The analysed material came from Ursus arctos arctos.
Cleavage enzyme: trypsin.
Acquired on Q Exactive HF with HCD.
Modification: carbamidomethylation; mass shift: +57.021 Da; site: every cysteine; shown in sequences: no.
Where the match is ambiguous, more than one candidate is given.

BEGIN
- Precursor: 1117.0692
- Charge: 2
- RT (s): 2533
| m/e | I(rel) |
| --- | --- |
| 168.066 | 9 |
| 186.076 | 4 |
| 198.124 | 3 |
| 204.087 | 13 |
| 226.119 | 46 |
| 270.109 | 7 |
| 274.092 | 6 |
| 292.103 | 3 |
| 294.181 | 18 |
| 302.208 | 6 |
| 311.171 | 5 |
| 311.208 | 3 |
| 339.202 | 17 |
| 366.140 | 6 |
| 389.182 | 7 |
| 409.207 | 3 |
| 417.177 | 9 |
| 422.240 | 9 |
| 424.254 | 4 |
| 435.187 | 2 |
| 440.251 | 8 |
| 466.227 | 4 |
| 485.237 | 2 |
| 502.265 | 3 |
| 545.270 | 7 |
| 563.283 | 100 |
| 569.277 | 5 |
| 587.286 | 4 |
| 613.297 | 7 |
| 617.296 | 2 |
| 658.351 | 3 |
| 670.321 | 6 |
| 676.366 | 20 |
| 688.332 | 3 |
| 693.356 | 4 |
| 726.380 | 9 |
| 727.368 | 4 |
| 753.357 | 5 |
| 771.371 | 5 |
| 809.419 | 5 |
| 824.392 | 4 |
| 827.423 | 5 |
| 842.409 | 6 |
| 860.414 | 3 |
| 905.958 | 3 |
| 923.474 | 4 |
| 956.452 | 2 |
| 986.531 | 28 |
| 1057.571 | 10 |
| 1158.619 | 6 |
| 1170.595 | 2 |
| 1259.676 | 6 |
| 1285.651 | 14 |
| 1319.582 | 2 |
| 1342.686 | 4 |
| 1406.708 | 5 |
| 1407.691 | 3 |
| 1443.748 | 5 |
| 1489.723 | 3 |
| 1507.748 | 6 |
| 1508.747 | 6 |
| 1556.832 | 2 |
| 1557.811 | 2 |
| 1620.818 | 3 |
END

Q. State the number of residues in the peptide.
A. 20 amino acid residues.

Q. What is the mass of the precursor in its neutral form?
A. 2232.124 Da, which is the difference m/z − 1.00728 multiplied by 2.

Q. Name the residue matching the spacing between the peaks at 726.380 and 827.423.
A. They sit 101.043 apart, and that matches threonine (T) (residue mass 101.048).

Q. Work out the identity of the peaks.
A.
m/z 294.181: y2 +FK
m/z 409.207: y3 +D
m/z 466.227: y4 +G
m/z 563.283: y5 +P
m/z 676.366: y6 +L
m/z 986.531: y9 +PNV
m/z 1057.571: y10 +A
m/z 1158.619: y11 +T
m/z 1259.676: y12 +T
m/z 1406.708: y13 +M(ox)
m/z 1507.748: y14 +T
m/z 1620.818: y15 +L
m/z 923.474: y17^2 +PQ
m/z 485.237: b4
m/z 613.297: b5 +Q
m/z 726.380: b6 +L
m/z 827.423: b7 +T
m/z 545.270: y5-18
m/z 658.351: y6-18
m/z 1443.748: y14-64
m/z 1489.723: y14-18
m/z 1556.832: y15-64
m/z 809.419: b7-18
m/z 956.452: b8-18
m/z 198.124: PQ-28 internal
m/z 226.119: PQ internal
m/z 270.109: PGD internal
m/z 311.171: PNV internal
m/z 339.202: LPQ internal
m/z 417.177: PGDF internal
m/z 424.254: PNVL internal
m/z 440.251: PQLT internal
m/z 502.265: YLPQ internal
m/z 587.286: PQLTM(ox) internal
m/z 688.332: PQLTM(ox)T internal
m/z 1508.747: y14+i

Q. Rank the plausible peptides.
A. (pyro)-QYLPQLTM(ox)TTAPNVLPGDFK - high, 99%

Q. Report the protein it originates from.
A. Fibrinogen alpha chain (A0A452RFM8, Ursus americanus), residues 219 to 238; it is shared, with other genes numbering 2.

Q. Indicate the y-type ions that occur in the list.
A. y2, y3, y4, y5, y6, y9, y10, y11, y12, y13, y14, y15 and y17.